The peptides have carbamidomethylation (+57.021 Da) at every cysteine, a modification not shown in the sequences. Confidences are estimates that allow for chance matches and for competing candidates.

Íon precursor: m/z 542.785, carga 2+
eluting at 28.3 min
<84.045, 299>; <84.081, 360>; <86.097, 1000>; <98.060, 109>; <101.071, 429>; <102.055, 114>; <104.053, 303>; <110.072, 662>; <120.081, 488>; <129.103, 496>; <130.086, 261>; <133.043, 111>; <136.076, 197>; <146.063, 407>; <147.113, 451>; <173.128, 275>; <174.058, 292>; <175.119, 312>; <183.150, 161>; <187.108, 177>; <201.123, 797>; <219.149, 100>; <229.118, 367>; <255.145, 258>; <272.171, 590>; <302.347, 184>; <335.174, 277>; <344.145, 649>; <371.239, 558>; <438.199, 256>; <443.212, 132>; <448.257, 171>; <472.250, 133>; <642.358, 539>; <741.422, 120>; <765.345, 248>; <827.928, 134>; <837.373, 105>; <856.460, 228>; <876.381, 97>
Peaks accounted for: 175.12 -> y(1) +R, 272.17 -> y(2) +P, 472.25 -> y(4) +AE, 642.36 -> y(6) +VA, 741.42 -> y(7) +V, 856.46 -> y(8) +D, 229.12 -> b(2) +DL, 344.15 -> b(3) +D, 443.21 -> b(4) +V, 255.15 -> y(2)-17, 201.12 -> a(2), 84.05 -> imm. E-18, 86.10 -> imm. L/I, 102.06 -> imm. E
Possible peptides:
#1 DLDVVAAEPR: 99%
Calculated monoisotopic mass: 1083.5560 Da | Explained intensity: 43% | Order not fixed by the main ion series: D1-L2, V5-A6, A7-E8

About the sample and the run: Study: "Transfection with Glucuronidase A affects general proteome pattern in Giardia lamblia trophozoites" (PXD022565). Biological source: Giardia duodenalis assemblage B. Sample conditions: strain: WBC6; material: trophozoites; genotype: wild type (untransfected); medium: modified TYI-S-33. Digestion of the proteins employed trypsin. The instrument was Q Exactive HF, and the fragmentation method was HCD.